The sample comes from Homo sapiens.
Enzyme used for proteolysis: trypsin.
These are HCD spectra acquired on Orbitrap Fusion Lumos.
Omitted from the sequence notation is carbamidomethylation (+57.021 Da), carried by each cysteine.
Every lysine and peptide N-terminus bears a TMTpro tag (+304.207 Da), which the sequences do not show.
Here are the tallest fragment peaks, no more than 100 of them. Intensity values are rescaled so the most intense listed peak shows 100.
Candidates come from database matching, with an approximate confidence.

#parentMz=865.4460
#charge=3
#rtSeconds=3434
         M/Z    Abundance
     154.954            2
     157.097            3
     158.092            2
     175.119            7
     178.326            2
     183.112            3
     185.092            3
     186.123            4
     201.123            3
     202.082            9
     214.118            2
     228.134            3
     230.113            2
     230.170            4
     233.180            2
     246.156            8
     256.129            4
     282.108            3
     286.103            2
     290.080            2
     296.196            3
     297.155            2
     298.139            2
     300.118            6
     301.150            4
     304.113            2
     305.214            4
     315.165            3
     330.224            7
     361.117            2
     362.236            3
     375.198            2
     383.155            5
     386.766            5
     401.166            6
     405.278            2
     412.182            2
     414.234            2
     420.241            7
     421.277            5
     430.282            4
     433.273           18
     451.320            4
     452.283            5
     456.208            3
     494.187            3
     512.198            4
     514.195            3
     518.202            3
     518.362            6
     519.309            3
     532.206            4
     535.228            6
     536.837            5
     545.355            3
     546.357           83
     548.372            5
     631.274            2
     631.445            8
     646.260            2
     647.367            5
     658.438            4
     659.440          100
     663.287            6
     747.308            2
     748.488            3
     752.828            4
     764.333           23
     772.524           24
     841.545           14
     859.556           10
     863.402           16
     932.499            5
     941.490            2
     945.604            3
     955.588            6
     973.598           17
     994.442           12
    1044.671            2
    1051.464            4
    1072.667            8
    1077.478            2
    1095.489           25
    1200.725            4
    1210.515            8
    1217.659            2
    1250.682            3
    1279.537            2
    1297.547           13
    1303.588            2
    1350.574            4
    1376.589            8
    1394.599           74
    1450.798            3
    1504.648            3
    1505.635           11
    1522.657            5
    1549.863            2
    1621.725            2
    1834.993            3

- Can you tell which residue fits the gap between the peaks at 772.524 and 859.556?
  The residue mass of serine (S) is 87.032, which matches the gap of 87.032.

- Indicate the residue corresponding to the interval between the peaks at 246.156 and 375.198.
  The gap amounts to 129.042; the matching residue is glutamate (E) at residue mass 129.043.

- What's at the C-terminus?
  Residue: arginine (R).

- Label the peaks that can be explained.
  y1 (175.119), y2 (246.156), y3 (375.198), y4 (535.228), y5 (663.287), y6 (764.333), y7 (863.402), y8 (994.442), y9 (1095.489), y10 (1210.515), y11 (1297.547), y12 (1394.599), y13 (1522.657), y14 (1621.725), b1 (362.236), b2 (433.273), b3 (546.357), b4 (659.440), b5 (772.524), b6 (859.556), b7 (973.598), b8 (1072.667), b9 (1200.725), y1-17 (158.092), y4-17 (518.202), y5-17 (646.260), y6-17 (747.308), y9-18 (1077.478), y11-18 (1279.537), y12-18 (1376.589), y13-18 (1504.648), y13-17 (1505.635), y13-18^2+ (752.828), b6-18 (841.545), b7-18 (955.588), a2 (405.278), a3 (518.362), a4 (631.445), a7 (945.604), a8 (1044.671), int PS-28 (157.097), int LS-18 (183.112), int PS (185.092), int NV-28 (186.123), int LS (201.123), int SN (202.082), int NV (214.118), int VQ (228.134), int TQ (230.113), int PSD-18 (282.108), int SDT-18 (286.103), int CE (290.080), int LSN-18 (297.155), int PSD (300.118), int SNV (301.150), int SDT (304.113), int LSN (315.165), int CEA (361.117), int PSDT (401.166), int LSNV (414.234), int PSDTM (532.206), int PSDTMV (631.274), tag ion (305.214)

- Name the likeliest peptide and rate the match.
  GALILSNVQPSDTMVTQCEAR (0.99)

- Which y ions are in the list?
  y1, y2, y3, y4, y5, y6, y7, y8, y9, y10, y11, y12, y13 and y14.

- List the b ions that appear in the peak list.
  b1, b2, b3, b4, b5, b6, b7, b8 and b9.

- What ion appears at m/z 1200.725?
  The peak at m/z 1200.725 is assigned to b9, which represents the first 9 residues (GALILSNVQ), charge 1+.

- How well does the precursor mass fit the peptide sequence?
  The calculated m/z comes out at 865.4461, for an error of -0.1 ppm.